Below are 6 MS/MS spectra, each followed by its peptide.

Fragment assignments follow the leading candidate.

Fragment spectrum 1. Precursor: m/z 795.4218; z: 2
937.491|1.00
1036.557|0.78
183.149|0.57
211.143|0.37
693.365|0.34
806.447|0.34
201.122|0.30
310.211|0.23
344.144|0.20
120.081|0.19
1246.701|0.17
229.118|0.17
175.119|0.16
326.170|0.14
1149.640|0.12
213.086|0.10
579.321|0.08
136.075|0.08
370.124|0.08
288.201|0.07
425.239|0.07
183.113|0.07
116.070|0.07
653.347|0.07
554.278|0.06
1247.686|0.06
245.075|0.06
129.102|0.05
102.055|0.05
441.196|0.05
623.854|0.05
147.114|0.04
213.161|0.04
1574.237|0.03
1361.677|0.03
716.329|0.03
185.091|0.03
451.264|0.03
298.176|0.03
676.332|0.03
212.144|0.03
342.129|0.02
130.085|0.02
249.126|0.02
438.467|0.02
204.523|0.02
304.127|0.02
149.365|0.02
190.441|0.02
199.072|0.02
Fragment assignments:
immonium E: 102.055
immonium Y: 136.075
y1+: 175.119
PI-CO internal: 183.149
DP-CO internal: 185.091
a2+: 201.122
PI internal: 211.143
PI internal isotope: 212.144
DP internal: 213.086
IV internal: 213.161
b2+: 229.118
ED internal: 245.075
y2+: 288.201
PIV internal: 310.211
DPI internal: 326.170
EDP internal: 342.129
b3+: 344.144
DPIV internal: 425.239
b4+: 441.196
y3+: 451.264
b5+: 554.278
y4+: 579.321
y10++: 623.854
b6+: 653.347
y5+: 693.365
y6+: 806.447
y7+: 937.491
y8+: 1036.557
y9+: 1149.640
y10+: 1246.701
Putative peptide: VEDPIVMLNQYLR
Confidence: very strong
Next best: none
Modified residues: none
Chemical formula: C71H116N18O21S
Bond coverage: 11 of 12
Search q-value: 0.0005

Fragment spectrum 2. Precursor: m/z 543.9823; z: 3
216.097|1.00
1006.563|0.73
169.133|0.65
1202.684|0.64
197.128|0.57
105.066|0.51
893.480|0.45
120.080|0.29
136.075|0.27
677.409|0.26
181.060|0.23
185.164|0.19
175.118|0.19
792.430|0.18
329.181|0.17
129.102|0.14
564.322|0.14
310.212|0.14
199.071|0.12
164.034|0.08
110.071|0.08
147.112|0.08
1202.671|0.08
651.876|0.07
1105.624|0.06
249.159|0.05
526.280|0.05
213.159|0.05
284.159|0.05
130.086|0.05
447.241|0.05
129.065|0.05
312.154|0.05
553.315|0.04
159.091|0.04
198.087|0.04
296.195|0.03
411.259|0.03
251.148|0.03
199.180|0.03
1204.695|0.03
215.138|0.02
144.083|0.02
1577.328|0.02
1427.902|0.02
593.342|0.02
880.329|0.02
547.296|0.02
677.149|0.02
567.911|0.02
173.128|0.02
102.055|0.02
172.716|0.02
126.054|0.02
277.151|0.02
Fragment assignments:
immonium F: 120.080
VP-CO internal: 169.133
y1+: 175.118
IV-CO internal: 185.164
VP internal: 197.128
b2-H2O+: 198.087
b2-NH3+: 199.071
IV internal: 213.159
LT internal: 215.138
b2+: 216.097
VPV internal: 296.195
IVP internal: 310.212
b3-NH3+: 312.154
b3+: 329.181
PVLT internal: 411.259
y7++: 447.241
y4-NH3+: 547.296
y9++: 553.315
y4+: 564.322
y5+: 677.409
y6+: 792.430
y7+: 893.480
y8+: 1006.563
y9+: 1105.624
y10+: 1202.684
Putative peptide: SQIVPVLTDIFNKR
Confidence: very strong
Next best: none
Modified residues: none
Chemical formula: C74H124N20O21
Bond coverage: 10 of 13
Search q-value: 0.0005

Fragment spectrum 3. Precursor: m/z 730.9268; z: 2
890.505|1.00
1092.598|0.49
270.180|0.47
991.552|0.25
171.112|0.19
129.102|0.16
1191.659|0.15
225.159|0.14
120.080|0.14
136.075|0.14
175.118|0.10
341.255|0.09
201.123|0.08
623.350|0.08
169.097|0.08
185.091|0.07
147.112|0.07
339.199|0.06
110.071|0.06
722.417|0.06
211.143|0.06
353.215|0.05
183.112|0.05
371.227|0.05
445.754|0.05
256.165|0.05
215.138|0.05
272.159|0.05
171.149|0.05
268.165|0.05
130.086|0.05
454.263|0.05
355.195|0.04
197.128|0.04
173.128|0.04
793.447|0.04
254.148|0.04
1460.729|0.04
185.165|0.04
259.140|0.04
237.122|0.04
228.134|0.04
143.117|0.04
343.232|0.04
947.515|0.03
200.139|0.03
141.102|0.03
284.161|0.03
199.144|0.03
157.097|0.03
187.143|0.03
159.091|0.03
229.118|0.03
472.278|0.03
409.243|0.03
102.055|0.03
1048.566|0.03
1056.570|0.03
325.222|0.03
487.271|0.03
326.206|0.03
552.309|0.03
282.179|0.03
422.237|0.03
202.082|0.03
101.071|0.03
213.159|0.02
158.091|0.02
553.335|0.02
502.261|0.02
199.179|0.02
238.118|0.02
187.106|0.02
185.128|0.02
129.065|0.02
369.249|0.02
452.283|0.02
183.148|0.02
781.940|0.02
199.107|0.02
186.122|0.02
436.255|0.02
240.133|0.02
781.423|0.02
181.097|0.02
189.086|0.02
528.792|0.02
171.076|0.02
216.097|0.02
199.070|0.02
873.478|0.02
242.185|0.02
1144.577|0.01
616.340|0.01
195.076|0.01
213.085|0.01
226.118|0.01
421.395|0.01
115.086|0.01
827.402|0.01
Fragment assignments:
GV-CO internal: 129.102
immonium Y: 136.075
PA-CO internal: 141.102
a2+: 143.117
GV internal: 157.097
y1-NH3+: 158.091
PA internal: 169.097
b2+: 171.112
VV-CO internal: 171.149
VT-CO internal: 173.128
y1+: 175.118
TP-H2O internal: 181.097
VT-H2O internal: 183.112
LT-CO internal: 187.143
LT-H2O internal: 197.128
TP internal: 199.107
VV internal: 199.144
VT internal: 201.123
LT internal: 215.138
a3+: 242.185
GVV internal: 256.165
y2-NH3+: 259.140
PAV internal: 268.165
b3+: 270.180
PAVA internal: 339.199
a4+: 341.255
b4+: 369.249
y8++: 445.754
b5-H2O+: 452.283
y9-H2O++: 487.271
PAVAY internal: 502.261
y4+: 552.309
b6-H2O+: 553.335
y5+: 623.350
y6+: 722.417
y7+: 793.447
y8-NH3+: 873.478
y8+: 890.505
y9+: 991.552
y10+: 1092.598
y11+: 1191.659
Putative peptide: LGVVTTPAVAYLTR
Confidence: very strong
Next best: none
Modified residues: none
Chemical formula: C67H113N17O19
Bond coverage: 10 of 13
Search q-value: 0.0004

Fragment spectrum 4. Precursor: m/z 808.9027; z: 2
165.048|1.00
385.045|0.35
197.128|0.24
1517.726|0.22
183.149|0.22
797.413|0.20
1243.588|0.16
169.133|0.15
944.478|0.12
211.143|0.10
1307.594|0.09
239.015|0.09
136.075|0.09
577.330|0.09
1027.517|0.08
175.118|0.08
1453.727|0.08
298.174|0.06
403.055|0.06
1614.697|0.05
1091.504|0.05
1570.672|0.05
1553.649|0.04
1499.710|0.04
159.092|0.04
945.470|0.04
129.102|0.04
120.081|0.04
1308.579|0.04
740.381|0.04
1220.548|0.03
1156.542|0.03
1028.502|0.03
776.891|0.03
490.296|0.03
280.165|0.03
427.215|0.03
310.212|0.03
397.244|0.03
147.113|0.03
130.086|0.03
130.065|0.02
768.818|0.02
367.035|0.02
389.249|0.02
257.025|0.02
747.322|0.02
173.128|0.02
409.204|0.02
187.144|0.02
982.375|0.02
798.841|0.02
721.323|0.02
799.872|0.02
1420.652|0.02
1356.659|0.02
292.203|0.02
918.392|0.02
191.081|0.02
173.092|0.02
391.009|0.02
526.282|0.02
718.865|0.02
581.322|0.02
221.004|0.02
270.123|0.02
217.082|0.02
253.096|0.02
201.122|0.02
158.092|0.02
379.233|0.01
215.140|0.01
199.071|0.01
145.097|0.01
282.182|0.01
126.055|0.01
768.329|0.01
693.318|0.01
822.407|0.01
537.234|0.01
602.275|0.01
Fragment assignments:
immonium F: 120.081
immonium Y: 136.075
y1-NH3+: 158.092
a2+: 169.133
y1+: 175.118
b2+: 197.128
PLS-H2O internal: 280.165
b3-H2O+: 292.203
PLS internal: 298.174
b3+: 310.212
b4-H2O+: 379.233
y3+: 389.249
b4+: 397.244
PLSE internal: 427.215
y4+: 490.296
b5+: 526.282
y5+: 577.330
y10-NH3++: 602.275
PLSEM[Oxidation]F internal: 721.323
y6+: 740.381
y7+: 797.413
y8+: 944.478
y9-CH4SO+: 1027.517
y9+: 1091.504
y10+: 1220.548
y11-CH4SO+: 1243.588
y11+: 1307.594
y12+: 1420.652
y13-CH4SO+: 1453.727
y13-H2O+: 1499.710
y13+: 1517.726
Putative peptide: VPLSEM[Oxidation]FGYSTTLR
Confidence: very strong
Next best: none
Modified residues: oxidation on M6
Chemical formula: C72H113N17O23S
Bond coverage: 12 of 13
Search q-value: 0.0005

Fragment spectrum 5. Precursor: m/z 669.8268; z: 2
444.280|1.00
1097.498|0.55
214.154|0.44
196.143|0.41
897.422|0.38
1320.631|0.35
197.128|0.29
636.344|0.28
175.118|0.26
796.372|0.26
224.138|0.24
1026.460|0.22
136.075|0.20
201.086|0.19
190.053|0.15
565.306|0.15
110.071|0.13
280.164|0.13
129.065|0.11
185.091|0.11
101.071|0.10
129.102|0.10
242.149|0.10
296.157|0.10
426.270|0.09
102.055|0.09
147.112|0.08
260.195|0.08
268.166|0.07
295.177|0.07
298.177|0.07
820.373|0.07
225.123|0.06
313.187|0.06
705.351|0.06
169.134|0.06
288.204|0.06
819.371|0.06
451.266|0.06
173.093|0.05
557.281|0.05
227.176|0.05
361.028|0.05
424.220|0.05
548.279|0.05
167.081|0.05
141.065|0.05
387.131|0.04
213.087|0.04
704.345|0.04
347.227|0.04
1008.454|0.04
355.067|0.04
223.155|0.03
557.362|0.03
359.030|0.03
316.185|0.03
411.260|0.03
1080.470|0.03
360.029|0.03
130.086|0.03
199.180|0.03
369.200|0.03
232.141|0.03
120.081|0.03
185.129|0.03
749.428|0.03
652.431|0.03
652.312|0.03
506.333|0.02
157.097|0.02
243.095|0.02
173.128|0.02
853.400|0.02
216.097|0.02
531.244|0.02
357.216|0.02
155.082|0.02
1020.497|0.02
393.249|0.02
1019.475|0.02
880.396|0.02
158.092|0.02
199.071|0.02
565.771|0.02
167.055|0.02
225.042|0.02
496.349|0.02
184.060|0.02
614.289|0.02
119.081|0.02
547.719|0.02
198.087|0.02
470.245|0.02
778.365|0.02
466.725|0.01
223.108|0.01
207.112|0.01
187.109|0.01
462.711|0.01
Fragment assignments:
a1+: 101.071
immonium E: 102.055
immonium Y: 136.075
y1-NH3+: 158.092
AE-CO internal: 173.093
y1+: 175.118
LA internal: 185.129
AE internal: 201.086
a2+: 214.154
b2-H2O+: 224.138
b2-NH3+: 225.123
b2+: 242.149
y2+: 288.204
b3-H2O+: 295.177
b3-NH3+: 296.157
b3+: 313.187
b4-H2O+: 424.220
y3+: 451.266
y4-NH3+: 548.279
y4+: 565.306
y5+: 636.344
y6+: 796.372
y7-NH3+: 880.396
y7+: 897.422
y8-H2O+: 1008.454
y8+: 1026.460
y9-NH3+: 1080.470
y9+: 1097.498
Putative peptide: QLAETC[Carbamidomethyl]ANYLR
Confidence: very strong
Next best: none
Modified residues: carbamidomethylation on C6
Chemical formula: C56H91N17O19S
Bond coverage: 9 of 10
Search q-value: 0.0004

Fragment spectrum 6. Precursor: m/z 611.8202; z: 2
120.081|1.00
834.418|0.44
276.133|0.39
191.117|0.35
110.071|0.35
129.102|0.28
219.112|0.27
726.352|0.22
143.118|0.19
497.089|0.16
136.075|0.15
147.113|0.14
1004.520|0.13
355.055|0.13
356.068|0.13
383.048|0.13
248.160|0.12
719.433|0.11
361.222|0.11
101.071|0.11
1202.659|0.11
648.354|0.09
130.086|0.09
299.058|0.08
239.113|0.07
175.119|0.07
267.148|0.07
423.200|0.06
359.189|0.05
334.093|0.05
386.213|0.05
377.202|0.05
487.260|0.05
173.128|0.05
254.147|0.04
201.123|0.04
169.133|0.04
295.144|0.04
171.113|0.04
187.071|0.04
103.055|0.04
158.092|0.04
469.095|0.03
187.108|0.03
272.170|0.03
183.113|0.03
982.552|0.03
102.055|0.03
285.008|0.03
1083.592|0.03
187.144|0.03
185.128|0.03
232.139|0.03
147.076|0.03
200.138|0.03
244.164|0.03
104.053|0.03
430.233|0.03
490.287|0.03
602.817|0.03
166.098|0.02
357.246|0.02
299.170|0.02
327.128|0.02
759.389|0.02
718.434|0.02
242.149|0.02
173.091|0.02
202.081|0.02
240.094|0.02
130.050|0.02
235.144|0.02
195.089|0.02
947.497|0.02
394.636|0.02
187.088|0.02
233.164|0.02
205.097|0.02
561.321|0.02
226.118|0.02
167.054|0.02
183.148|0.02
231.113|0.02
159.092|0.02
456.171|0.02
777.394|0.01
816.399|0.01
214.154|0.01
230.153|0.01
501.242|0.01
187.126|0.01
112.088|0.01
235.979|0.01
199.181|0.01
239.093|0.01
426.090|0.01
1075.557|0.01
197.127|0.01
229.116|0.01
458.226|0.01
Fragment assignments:
immonium E: 102.055
immonium F: 120.081
y1-H2O+: 129.102
y1-NH3+: 130.086
GI-CO internal: 143.118
y1+: 147.113
GI internal: 171.113
AL internal: 185.128
GE internal: 187.071
a2+: 191.117
b2+: 219.112
y2-H2O+: 230.153
AGI internal: 242.149
y2+: 248.160
b3+: 276.133
AGIG internal: 299.170
y3-H2O+: 359.189
y3+: 377.202
y4+: 490.287
y5+: 561.321
parent-H2O++: 602.817
y6+: 648.354
y7-H2O+: 759.389
y7+: 777.394
y8-H2O+: 816.399
y8+: 834.418
y9+: 947.497
y10+: 1004.520
y11+: 1075.557
Putative peptide: FAGIGESALETK
Confidence: very strong
Next best: none
Modified residues: none
Chemical formula: C54H87N13O19
Bond coverage: 11 of 11
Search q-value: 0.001

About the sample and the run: The sample was digested using trypsin. Mass spectrometer: Q Exactive. Multiply charged fragments may be listed at their singly charged m/z, since the data were charge-deconvoluted.